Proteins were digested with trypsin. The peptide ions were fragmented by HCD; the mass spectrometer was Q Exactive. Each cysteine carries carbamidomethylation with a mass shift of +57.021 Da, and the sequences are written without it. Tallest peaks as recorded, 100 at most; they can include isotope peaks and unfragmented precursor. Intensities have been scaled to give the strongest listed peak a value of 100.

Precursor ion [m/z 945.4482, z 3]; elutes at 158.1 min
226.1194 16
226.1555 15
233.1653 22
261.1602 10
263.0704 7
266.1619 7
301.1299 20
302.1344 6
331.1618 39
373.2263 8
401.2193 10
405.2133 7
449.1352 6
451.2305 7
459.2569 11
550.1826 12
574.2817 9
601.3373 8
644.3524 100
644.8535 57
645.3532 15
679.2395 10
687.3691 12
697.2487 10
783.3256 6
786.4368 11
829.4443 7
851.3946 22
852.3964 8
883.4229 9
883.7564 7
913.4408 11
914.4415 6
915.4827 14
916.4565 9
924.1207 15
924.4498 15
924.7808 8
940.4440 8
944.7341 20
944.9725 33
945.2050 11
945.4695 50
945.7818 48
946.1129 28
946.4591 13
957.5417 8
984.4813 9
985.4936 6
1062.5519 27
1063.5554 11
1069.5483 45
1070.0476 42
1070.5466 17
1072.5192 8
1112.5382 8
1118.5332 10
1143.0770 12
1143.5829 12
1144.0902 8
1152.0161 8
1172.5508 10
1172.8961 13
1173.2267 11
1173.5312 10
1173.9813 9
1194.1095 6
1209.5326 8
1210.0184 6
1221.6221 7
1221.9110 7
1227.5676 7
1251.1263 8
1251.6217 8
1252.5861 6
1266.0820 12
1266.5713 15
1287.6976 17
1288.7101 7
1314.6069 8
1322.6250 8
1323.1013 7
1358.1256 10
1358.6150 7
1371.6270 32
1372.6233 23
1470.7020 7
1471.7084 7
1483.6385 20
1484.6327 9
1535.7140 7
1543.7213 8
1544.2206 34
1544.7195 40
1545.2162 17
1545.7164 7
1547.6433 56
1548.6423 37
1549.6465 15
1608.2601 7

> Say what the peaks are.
{"331.1618": "y3", "459.2569": "y4", "574.2817": "y5", "687.3691": "y6", "786.4368": "y7", "915.4827": "y8", "1062.5519": "y9", "1287.6976": "y11", "644.3524": "y11^2", "1069.5483": "y18^2", "1143.0770": "y19^2", "1251.1263": "y21^2", "883.4229": "y22^3", "449.1352": "b4", "550.1826": "b5", "697.2487": "b6", "1547.6433": "b13", "1252.5861": "b21^2", "679.2395": "b6-18", "1483.6385": "b13-64", "924.1207": "parent-64^3", "226.1194": "internal PQ", "226.1555": "internal PK", "263.0704": "internal M[Oxidation]D", "373.2263": "internal PKF", "405.2133": "internal KFE", "601.3373": "internal PKFEV", "644.8535": "y11^2 M+1", "645.3532": "y11^2 M+2", "883.7564": "y22^3 M+1", "924.4498": "parent-64^3 M+1", "924.7808": "parent-64^3 M+2", "1063.5554": "y9 M+1", "1070.0476": "y18^2 M+1", "1070.5466": "y18^2 M+2", "1143.5829": "y19^2 M+1", "1144.0902": "y19^2 M+2", "1251.6217": "y21^2 M+1", "1288.7101": "y11 M+1", "1484.6327": "b13-64 M+1", "1548.6423": "b13 M+1", "1549.6465": "b13 M+2"}

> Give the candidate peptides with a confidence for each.
GEM[Oxidation]DTFPTFKFDDPKFEVIDKPQS (99%)